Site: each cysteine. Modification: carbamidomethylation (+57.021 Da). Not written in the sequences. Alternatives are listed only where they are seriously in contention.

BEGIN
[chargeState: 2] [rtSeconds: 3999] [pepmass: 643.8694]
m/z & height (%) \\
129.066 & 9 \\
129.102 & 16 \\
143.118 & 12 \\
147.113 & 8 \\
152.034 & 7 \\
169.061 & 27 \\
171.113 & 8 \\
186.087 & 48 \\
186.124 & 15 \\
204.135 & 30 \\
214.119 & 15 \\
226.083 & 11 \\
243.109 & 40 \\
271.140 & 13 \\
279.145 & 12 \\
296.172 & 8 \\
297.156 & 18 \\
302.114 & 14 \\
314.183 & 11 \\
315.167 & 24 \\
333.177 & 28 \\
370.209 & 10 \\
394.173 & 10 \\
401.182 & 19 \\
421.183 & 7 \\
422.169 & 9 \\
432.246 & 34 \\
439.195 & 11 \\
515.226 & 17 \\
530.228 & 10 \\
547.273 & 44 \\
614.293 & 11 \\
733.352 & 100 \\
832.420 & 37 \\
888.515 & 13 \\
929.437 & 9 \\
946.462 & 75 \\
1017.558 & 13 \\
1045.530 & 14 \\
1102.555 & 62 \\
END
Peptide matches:
  GIVENNSSIILK - good
Modified residues: none | Molecular formula: C56H99N15O19 | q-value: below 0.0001 | Protein: Calponin-homology (CH) domain-containing protein (g.31663, A0A1B6FQG1) | Observed mass: 1285.724 Da | Order not shown by the fragments: G1-I2, N5-L11
Identified fragments: 129.10: y1-H2O, 1017.56: y9, 888.52: y8, 143.12: a2, 171.11: b2, 147.11: y1

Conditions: Sample conditions: organism: Cuerna striata; material: spermatostyles (pooled from several males); extract: SDS-PAGE gel slice, in-gel tryptic digest; fraction: gel slice 2. Digest: trypsin. MS/MS acquired on Orbitrap Fusion Lumos.